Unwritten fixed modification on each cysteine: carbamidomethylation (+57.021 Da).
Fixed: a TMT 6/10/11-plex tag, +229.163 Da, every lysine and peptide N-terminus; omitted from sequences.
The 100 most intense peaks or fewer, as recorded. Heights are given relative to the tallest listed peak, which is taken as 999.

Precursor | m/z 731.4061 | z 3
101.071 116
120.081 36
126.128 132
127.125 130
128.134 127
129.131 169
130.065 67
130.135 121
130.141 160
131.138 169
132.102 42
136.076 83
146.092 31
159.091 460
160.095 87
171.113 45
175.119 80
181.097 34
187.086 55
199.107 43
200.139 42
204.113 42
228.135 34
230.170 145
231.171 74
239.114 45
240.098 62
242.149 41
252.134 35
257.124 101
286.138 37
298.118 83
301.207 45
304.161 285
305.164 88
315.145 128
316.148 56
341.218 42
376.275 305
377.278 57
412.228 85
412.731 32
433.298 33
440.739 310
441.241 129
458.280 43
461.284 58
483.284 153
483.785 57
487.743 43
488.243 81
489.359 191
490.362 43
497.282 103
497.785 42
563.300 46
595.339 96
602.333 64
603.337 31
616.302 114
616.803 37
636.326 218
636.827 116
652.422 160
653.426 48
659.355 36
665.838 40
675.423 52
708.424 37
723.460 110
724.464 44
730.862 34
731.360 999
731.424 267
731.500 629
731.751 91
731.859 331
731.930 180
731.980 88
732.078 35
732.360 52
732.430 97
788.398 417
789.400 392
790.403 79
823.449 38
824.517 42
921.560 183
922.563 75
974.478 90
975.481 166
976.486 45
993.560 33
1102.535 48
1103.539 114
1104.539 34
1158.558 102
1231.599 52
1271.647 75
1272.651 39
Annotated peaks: y1 +K 376.28, y2 +L 489.36, y3 +Y 652.42, y4 +A 723.46, y6 +PT 921.56, y6 2+ 461.28, b2 +ID 458.28, b3 +H 595.34, b4 +I 708.42, b5 +D 823.45, b5 2+ 412.23, b6 2+ +G 440.74, b7 +L 993.56, b7 2+ 497.28, b9 +YD 1271.65, b9 2+ 636.33, internal IDG 286.14, Y immonium 136.08, intact tag 230.17, reporter 126.13, reporter 127.13, reporter 128.13, reporter 129.13, reporter 130.14, reporter 130.14, reporter 131.14, y1 iso1 377.28, b5 2+ iso1 412.73, b6 2+ iso1 441.24, y2 iso1 490.36, b7 2+ iso1 497.79, b9 2+ iso1 636.83, y3 iso1 653.43, y4 iso1 724.46, y6 iso1 922.56, b9 iso1 1272.65
Possible peptides:
* IDHIDGLYDPTAYLK [0.99]
Chemical formula: C96[13C]8H160N20[15N]2O29
Monoisotopic mass: 2191.1931 Da
Precursor error: +1.6 ppm
Matched intensity: 35%
Bonds covered: 11 of 14
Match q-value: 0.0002
Measured neutral mass: 2191.196 Da
Order not shown by the fragments: I1-D2, Y8-D9, P10-T11

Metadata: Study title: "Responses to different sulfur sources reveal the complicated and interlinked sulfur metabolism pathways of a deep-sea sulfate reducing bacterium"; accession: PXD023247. Organism of origin: Oceanidesulfovibrio marinus. Sample details: run type: fraction series; strain: CS1; material: cells. Cleavage enzyme: trypsin. Instrument: Q Exactive Plus, HCD.